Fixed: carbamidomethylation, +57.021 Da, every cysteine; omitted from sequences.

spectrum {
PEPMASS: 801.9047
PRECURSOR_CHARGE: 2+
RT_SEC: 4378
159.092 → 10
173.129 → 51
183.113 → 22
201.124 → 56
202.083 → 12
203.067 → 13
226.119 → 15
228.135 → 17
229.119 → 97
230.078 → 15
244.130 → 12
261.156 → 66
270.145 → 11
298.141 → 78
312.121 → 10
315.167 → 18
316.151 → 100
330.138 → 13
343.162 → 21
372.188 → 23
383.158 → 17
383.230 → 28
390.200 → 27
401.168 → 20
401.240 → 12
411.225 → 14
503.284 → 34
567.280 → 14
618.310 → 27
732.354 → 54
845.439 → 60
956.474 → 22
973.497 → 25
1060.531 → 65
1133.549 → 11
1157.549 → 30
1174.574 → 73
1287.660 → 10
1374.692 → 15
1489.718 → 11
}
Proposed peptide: IDSLNSQLNDLENK, almost certain, 99%
Mods: none
Formula: C66H111N19O27
Precursor mass error: +3.2 ppm
Protein: Lamin Dm0 (101743323, A0A8R1WPW6)
Position in protein: 328-341
Protein's organism: Bombyx mori
Measured neutral mass: 1601.795 Da
Residues whose order the peaks leave open: N13-K14
Ion assignments: a2 (201.124), int. NS (202.083), int. DS (203.067), int. LN (228.135), b2 (229.119), int. ND (230.078), y2-NH3 (244.130), y2 (261.156), b3-H2O (298.141), int. SLN (315.167), b3 (316.151), int. LND (343.162), y3-H2O (372.188), y3 (390.200), b4-H2O (411.225), y4 (503.284), y5 (618.310), y6 (732.354), y7 (845.439), y8-NH3 (956.474), y8 (973.497), y9 (1060.531), y10-NH3 (1157.549), y10 (1174.574), y11 (1287.660), y12 (1374.692), y13 (1489.718)

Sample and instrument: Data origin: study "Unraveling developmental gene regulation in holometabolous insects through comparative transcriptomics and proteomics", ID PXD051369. Sample: Bombyx mori. The proteins underwent trypsin digestion. How were the spectra acquired? On Orbitrap Exploris 480, using HCD.